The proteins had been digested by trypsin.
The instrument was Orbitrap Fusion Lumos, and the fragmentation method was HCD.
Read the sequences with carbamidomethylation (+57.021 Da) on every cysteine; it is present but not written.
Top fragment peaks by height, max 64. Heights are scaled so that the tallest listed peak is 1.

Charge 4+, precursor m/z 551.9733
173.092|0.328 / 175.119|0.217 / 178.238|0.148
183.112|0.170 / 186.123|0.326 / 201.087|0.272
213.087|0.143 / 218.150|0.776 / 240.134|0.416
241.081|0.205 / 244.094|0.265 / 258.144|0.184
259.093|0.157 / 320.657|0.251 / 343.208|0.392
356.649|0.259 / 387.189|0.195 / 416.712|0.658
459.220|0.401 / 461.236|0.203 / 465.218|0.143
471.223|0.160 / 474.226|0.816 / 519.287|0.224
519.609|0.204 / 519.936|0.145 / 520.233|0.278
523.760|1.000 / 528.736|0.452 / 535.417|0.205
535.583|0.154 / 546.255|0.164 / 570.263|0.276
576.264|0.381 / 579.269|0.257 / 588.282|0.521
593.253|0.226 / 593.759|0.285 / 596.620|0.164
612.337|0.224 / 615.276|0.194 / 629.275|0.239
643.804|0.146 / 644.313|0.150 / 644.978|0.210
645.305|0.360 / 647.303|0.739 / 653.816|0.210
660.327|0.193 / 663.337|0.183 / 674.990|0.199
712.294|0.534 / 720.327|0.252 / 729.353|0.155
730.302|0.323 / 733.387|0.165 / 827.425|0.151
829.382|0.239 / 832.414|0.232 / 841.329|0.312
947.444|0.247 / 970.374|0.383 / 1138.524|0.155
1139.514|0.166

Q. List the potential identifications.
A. {"KGTGDCS(ph)DEEVDGKADGADAK": "good, 95%"}

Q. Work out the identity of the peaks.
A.
186.123: b2
218.150: y2
244.094: internal ADG
387.189: y4-NH3
416.712: y9++
459.220: b5
461.236: y5
465.218: y10-H2O++
474.226: y10++
523.760: y11++
576.264: y6
588.282: y12++
643.804: y13-H2O++
647.303: y7
832.414: y9
947.444: y10

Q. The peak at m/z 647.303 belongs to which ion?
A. The signal at m/z 647.303 corresponds to y7, namely the last 7 residues (ADGADAK), charge 1+.

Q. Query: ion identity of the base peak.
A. For m/z 523.760, the assignment is y11++: the last 11 residues (VDGKADGADAK), charge 2+.

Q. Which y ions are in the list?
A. y2, y5, y6, y7, y9, y10, y11 and y12.